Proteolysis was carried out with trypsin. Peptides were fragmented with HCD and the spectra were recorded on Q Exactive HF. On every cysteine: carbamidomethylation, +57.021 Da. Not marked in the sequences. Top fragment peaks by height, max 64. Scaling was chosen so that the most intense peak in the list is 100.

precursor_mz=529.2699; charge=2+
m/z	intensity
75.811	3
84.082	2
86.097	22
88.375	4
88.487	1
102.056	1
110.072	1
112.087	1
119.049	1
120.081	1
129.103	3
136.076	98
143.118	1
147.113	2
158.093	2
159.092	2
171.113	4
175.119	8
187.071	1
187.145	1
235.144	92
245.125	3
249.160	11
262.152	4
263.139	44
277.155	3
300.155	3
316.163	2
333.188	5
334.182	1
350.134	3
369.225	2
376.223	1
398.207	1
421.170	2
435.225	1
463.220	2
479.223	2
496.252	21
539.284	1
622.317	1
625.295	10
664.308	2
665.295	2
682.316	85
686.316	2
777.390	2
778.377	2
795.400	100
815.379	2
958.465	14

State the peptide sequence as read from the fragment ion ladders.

The 2+ precursor ion, m/z 529.2699, has neutral mass 1056.525 Da.

y ions: C-terminus first, starting mass water plus a proton (19.018):
y1 175.119: +156.101 = R
y2 262.152: +87.033 = S
y3 333.188: +71.036 = A
y4 496.252: +163.064 = Y
y5 625.295: +129.043 = E
y6 682.316: +57.021 = G
y7 795.400: +113.084 = L/I
y8 958.465: +163.065 = Y
MH+ minus the last y ion: 99.07 = V

b ions read from the N-terminal end; the starting point is a proton (1.007):
b2 263.139: +262.132 = a gap that could be V + Y
b3 376.223: +113.084 = L/I

The matched peptide is VYLGEYASR, calculated mass 1056.524 Da. The steps do not tell L from I, so the letters chosen there are not shown by the ladders.

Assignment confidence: 99%
Labelled peaks:
- 795.400: y7
- 136.076: Imm-Y
- 235.144: a2
- 682.316: y6
- 263.139: b2
- 86.097: Imm-L/I
- 496.252: y4
- 958.465: y8
- 249.160: internal YL-CO
- 625.295: y5
- 175.119: y1
- 333.188: y3
- 262.152: y2
- 171.113: internal LG
- 350.134: internal GEY
- 277.155: internal YL
- 300.155: internal LGE
- 316.163: y3-NH3
- 778.377: b7-H2O
- 664.308: y6-H2O
- 777.390: y7-H2O
- 479.223: y4-NH3
- 421.170: internal GEYA
- 665.295: y6-NH3
- 463.220: internal YLGE
- 158.093: y1-NH3
- 102.056: Imm-E
- 398.207: y7^2+
- 376.223: b3
- 143.118: internal LG-CO
- 187.071: internal GE
- 112.087: Imm-R-NH3